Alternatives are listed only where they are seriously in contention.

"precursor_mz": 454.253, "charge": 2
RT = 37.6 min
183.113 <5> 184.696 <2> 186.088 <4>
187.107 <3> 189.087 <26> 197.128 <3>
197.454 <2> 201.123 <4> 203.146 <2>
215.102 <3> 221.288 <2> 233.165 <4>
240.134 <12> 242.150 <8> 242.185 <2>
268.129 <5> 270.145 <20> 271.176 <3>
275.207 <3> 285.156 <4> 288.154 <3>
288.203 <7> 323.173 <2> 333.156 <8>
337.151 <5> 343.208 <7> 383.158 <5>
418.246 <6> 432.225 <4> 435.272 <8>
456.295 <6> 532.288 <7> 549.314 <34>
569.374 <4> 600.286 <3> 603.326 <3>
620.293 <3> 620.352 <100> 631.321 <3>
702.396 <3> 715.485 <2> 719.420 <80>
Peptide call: STVANFLR
Posterior probability: 0.99
Molecular formula: C40H66N12O12
Calculated monoisotopic mass: 906.4923 Da
Intensity explained: 78%
Cleavages seen: 5 of 7
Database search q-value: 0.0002
From protein: Partitioning protein, ParB family (CT1851, Q8KBD7)
Position in protein: 164-171
Species: Chlorobaculum tepidum
Identified fragments: 620.352 -> y5; 719.420 -> y6; 549.314 -> y4; 189.087 -> b2; 270.145 -> b3-H2O; 435.272 -> y3; 333.156 -> int. ANF; 288.203 -> y2; 532.288 -> y4-NH3; 418.246 -> y3-NH3; 183.113 -> int. TV-H2O; 186.088 -> int. AN; 432.225 -> int. VANF; 285.156 -> int. VAN; 201.123 -> int. TV; 603.326 -> y5-NH3; 271.176 -> y2-NH3; 288.154 -> b3; 702.396 -> y6-NH3

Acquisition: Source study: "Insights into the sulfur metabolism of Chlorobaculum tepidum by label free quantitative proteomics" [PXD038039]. Sample: Chlorobaculum tepidum TLS. Sample details: material: extracellular sulfur globules; time: 20 hours post incubation. Digestion of the proteins employed trypsin. Tandem mass spectra were obtained by HCD.